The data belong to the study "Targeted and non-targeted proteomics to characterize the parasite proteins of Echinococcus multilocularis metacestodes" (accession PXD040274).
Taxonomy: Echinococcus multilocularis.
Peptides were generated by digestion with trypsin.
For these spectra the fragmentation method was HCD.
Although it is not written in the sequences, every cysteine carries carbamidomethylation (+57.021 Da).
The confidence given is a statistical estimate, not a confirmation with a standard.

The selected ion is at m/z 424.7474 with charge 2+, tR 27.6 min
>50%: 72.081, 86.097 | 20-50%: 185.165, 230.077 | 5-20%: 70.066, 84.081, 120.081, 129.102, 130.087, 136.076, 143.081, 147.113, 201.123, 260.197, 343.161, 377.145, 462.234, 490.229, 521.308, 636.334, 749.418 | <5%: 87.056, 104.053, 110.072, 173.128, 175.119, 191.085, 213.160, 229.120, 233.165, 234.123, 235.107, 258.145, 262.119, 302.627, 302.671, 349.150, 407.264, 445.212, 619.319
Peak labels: 147.113 y1 +K, 260.197 y2 +I, 407.264 y3 +F, 521.308 y4 +N, 636.334 y5 +D, 749.418 y6 +L, 213.160 b2 +VL, 129.102 y1-H2O, 130.087 y1-NH3, 185.165 a2, 201.123 internal LD-CO, 229.120 internal LD, 230.077 internal DN, 234.123 internal NF-CO, 262.119 internal NF, 343.161 internal LDN, 377.145 internal DNF, 490.229 internal LDNF, 72.081 immonium V, 84.081 immonium K-NH3, 86.097 immonium L/I, 87.056 immonium N, 120.081 immonium F
Top hit: VLDNFIK, probability 99%
Elemental formula: C40H65N9O11
Monoisotopic mass: 847.4804 Da
Mass error: -0.1 ppm
Intensity explained: 84%
Cleavages seen: 6 of 6
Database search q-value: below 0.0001
From protein: Aldehyde dehydrogenase (A0A068Y8L2)
Position in protein: 253-259
Organism: Echinococcus multilocularis
Residues the ladder does not order: none